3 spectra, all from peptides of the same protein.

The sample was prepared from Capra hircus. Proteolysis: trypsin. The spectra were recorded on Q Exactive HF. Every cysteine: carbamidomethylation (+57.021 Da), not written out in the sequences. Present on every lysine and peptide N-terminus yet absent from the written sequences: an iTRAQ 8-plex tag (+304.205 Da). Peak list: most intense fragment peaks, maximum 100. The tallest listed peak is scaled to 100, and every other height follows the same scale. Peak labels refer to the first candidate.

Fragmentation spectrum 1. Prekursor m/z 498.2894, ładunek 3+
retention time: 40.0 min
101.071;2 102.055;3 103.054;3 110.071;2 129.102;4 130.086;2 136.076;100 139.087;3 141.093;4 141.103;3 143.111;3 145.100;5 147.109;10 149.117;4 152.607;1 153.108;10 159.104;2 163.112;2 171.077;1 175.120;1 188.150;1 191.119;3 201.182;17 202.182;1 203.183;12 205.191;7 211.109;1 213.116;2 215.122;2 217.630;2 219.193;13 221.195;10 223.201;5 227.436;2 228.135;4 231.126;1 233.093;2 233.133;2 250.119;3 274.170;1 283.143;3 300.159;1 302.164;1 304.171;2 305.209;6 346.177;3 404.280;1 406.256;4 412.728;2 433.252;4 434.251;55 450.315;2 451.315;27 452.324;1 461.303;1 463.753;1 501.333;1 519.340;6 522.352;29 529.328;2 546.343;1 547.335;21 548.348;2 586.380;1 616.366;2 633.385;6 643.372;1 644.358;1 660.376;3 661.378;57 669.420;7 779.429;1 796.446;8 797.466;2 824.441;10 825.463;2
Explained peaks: Y immonium = 136.076, b3 = 661.378, b1 = 434.251, y2 = 522.352, y1 = 451.315, b2 = 547.335, b4 = 824.441, a4 = 796.446, y3 = 669.420, whole tag = 305.209, a3 = 633.385, a2 = 519.340, a1 = 406.256, int. LN = 228.135, E immonium = 102.055, b2-H2O = 529.328, b3-NH3 = 644.358, b3-H2O = 643.372
Assignment: ELNYFAK
Probability correct: 0.98

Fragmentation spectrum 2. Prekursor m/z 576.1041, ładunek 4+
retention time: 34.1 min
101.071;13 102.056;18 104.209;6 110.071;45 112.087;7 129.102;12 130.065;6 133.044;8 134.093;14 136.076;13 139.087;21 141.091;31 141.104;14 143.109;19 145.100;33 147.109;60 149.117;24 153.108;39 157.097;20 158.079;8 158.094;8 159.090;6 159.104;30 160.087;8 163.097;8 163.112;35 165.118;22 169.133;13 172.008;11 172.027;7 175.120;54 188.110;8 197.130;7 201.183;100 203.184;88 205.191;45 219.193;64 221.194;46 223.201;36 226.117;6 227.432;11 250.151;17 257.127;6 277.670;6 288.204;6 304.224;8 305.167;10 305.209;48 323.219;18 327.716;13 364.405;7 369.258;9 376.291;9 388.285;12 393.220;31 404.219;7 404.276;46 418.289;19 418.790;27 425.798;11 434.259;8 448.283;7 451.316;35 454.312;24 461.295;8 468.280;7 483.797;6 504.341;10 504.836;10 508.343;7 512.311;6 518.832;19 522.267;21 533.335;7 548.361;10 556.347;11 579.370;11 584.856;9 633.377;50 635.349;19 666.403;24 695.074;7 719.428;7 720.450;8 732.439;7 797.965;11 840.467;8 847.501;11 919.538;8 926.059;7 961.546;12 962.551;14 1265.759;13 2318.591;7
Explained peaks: y1 = 175.120, y8(2+) = 633.377, whole tag = 305.209, b1 = 404.276, y3 = 393.220, b2(2+) = 418.790, b3(2+) = 454.312, y4 = 522.267, b4(2+) = 518.832, y5 = 635.349, E immonium = 102.056, y8 = 1265.759, y2-NH3 = 305.167, a1 = 376.291, y7(2+) = 584.856, y1-NH3 = 158.094, R-NH3 immonium = 112.087
Assignment: VKAEPTKIEAFR
Probability correct: 0.99

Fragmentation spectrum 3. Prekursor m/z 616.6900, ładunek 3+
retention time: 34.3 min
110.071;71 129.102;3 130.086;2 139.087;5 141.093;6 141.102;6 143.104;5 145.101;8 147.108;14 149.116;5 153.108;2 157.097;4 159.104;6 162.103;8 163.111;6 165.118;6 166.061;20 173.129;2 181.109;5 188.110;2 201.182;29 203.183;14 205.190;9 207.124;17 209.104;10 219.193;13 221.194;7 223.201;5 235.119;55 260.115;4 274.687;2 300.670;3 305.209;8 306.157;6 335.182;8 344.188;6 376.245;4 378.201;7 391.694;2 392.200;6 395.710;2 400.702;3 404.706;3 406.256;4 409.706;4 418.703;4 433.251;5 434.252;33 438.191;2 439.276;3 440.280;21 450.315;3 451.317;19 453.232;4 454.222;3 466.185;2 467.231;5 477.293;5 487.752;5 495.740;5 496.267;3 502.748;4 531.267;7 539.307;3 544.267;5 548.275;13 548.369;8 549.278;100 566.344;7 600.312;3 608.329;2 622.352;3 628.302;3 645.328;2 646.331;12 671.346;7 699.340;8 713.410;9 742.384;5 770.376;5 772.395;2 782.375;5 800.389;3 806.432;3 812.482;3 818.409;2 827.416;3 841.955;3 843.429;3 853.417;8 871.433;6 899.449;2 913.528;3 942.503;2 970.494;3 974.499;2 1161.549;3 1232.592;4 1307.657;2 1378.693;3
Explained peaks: H immonium = 110.071, y1 = 451.317, b4-H2O(2+) = 335.182, whole tag = 305.209, y2 = 548.369, b4(2+) = 344.188, b7(2+) = 487.752, b5(2+) = 409.706, b1 = 376.245, b5-H2O = 800.389, b5-H2O(2+) = 400.702, b3(2+) = 300.670, y2(2+) = 274.687, b5 = 818.409, b7 = 974.499
Assignment: AHSSMVGVNLPK
Probability correct: 0.98

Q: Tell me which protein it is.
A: Phosphoglycerate kinase (PGK1, A0A452E122).

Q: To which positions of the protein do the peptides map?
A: VKAEPTKIEAFR (147-158), AHSSMVGVNLPK (179-190), ELNYFAK (200-206).

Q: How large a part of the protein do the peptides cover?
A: The sequence coverage is 31 of 424 residues, equal to 7%.